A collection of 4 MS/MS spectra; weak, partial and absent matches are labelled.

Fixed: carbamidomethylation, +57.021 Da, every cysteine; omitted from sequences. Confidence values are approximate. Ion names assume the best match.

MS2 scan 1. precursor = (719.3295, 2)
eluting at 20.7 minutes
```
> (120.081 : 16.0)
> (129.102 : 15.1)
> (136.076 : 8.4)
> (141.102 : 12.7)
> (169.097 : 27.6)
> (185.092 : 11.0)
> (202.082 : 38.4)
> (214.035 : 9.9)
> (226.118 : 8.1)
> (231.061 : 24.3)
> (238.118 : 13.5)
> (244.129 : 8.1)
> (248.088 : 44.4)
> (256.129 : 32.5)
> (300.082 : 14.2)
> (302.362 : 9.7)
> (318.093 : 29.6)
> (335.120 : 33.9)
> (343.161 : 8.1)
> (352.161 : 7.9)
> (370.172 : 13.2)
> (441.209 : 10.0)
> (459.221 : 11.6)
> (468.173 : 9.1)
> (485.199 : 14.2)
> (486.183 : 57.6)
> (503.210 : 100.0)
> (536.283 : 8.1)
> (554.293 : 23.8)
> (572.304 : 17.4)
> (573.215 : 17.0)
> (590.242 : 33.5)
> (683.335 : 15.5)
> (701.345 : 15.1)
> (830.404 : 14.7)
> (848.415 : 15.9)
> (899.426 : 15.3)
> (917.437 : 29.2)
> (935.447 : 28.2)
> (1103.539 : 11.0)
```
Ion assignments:
- 248.088: y2 +ND
- 335.120: y3 +S
- 503.210: y5 +PA
- 590.242: y6 +S
- 459.221: b4
- 572.304: b5 +L
- 701.345: b6 +E
- 848.415: b7 +F
- 935.447: b8 +S
- 1103.539: b10 +PA
- 231.061: y2-17
- 318.093: y3-17
- 485.199: y5-18
- 486.183: y5-17
- 573.215: y6-17
- 441.209: b4-18
- 554.293: b5-18
- 683.335: b6-18
- 830.404: b7-18
- 917.437: b8-18
- 141.102: int. PA-28
- 169.097: int. PA
- 185.092: int. SP
- 202.082: int. SN
- 238.118: int. SPA-18
- 256.129: int. SPA
- 343.161: int. SPAS
- 370.172: int. PASN
- 120.081: imm F
Possible peptides:
- ESNKLEFSPASND | 50%
- ESNKIEFSPASND | 50%
These differ only by I and L, which have the same mass.

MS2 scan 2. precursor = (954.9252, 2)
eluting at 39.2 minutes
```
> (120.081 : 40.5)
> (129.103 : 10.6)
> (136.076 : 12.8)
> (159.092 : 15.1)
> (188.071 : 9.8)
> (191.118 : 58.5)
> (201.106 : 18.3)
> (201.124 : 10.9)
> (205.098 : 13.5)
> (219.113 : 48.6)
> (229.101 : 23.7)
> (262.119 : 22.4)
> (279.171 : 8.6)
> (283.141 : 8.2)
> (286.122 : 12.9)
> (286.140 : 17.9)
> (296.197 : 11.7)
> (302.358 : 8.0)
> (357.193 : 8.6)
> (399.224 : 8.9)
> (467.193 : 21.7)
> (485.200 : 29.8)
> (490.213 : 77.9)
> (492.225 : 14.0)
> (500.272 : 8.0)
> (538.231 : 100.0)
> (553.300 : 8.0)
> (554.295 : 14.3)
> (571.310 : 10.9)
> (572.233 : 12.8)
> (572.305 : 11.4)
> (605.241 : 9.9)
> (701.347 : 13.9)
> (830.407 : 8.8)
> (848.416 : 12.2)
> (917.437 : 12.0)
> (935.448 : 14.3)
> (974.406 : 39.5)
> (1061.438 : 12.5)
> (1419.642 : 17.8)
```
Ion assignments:
- 205.098: y1 +W
- 262.119: y2 +G
- 490.213: y4 +PM
- 605.241: y5 +D
- 974.406: y9
- 1061.438: y10 +S
- 572.305: b5
- 701.347: b6 +E
- 848.416: b7 +F
- 935.448: b8 +S
- 1419.642: b13
- 554.295: b5-18
- 830.407: b7-18
- 917.437: b8-18
- 201.106: int. PM-28
- 229.101: int. PM
- 286.122: int. PMG
- 485.200: int. PASND
- 120.081: imm F
- 159.092: imm W
Possible peptides:
- ESNKLEFSPASNDPMGW | 50%
- ESNKIEFSPASNDPMGW | 50%
These differ only by I and L, which have the same mass.

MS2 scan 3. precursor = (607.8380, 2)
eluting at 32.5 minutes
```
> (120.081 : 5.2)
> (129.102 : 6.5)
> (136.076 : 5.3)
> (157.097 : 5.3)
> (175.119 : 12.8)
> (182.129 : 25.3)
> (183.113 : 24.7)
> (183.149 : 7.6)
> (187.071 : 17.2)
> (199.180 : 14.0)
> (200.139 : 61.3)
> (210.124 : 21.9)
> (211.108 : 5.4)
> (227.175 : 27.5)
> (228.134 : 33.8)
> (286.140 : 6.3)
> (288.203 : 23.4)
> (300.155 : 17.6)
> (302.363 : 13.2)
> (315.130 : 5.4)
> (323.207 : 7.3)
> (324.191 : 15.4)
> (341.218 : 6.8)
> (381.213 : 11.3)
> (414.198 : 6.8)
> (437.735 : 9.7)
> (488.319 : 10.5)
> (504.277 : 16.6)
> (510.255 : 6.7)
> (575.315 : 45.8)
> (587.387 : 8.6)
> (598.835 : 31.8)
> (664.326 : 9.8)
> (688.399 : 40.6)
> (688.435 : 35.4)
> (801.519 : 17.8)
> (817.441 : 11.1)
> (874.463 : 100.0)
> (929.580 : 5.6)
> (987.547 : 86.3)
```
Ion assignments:
- 175.119: y1 +R
- 288.203: y2 +I
- 504.277: y4 +SE
- 575.315: y5 +A
- 688.399: y6 +I
- 817.441: y7 +Q(deam)
- 874.463: y8 +G
- 437.735: y8(2+)
- 987.547: y9 +L
- 228.134: b2 +QV
- 341.218: b3 +L
- 210.124: b2-18
- 211.108: b2-17
- 323.207: b3-18
- 324.191: b3-17
- 381.213: b4-17
- 510.255: b5-17
- 200.139: a2
- 598.835: parent-18(2+)
- 187.071: int. GQ(deam)
- 300.155: int. LGQ(deam)
Possible peptides:
- QVLGQ(deam)IASEIR | 90%
Modifications: deamidation on Q5
Calculated mass: 1213.6667 Da
Precursor error: -4.3 ppm

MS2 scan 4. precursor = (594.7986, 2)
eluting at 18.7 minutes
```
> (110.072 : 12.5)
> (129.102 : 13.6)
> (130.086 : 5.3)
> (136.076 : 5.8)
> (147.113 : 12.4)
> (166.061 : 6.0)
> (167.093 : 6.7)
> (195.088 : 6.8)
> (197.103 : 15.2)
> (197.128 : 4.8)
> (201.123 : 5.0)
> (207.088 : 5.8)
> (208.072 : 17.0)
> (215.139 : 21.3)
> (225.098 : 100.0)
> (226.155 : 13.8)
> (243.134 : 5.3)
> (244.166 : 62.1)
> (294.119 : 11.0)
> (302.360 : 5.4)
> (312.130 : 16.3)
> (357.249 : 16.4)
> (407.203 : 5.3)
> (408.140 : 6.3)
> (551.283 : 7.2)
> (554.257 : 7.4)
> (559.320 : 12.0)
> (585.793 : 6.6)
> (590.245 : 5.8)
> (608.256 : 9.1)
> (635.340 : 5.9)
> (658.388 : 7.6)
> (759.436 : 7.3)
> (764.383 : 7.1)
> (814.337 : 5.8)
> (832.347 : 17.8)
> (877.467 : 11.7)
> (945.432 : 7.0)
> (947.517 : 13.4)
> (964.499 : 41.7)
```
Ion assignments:
- 147.113: y1 +K
- 244.166: y2 +P
- 357.249: y3 +L
- 635.340: y5 +YD
- 764.383: y6 +E
- 877.467: y7 +I
- 964.499: y8 +S
- 551.283: y9(2+) +H
- 225.098: b2 +SH
- 312.130: b3 +S
- 554.257: b5 +IE
- 832.347: b7 +YD
- 945.432: b8 +L
- 129.102: y1-18
- 130.086: y1-17
- 226.155: y2-18
- 207.088: b2-18
- 294.119: b3-18
- 407.203: b4-18
- 814.337: b7-18
- 197.103: a2
- 585.793: parent-18(2+)
- 201.123: int. SI
- 215.139: int. IE-28
- 243.134: int. IE
- 408.140: int. EYD
- 110.072: imm H
- 136.076: imm Y
Possible peptides:
- SHSIEYDLPK | 99%
Modifications: none
Calculated mass: 1187.5823 Da
Precursor error: +0.3 ppm

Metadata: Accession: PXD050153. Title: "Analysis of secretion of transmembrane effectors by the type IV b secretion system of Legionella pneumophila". The sample was obtained from Legionella pneumophila. The protease here was trypsin. Fragmentation: HCD; instrument: Q Exactive.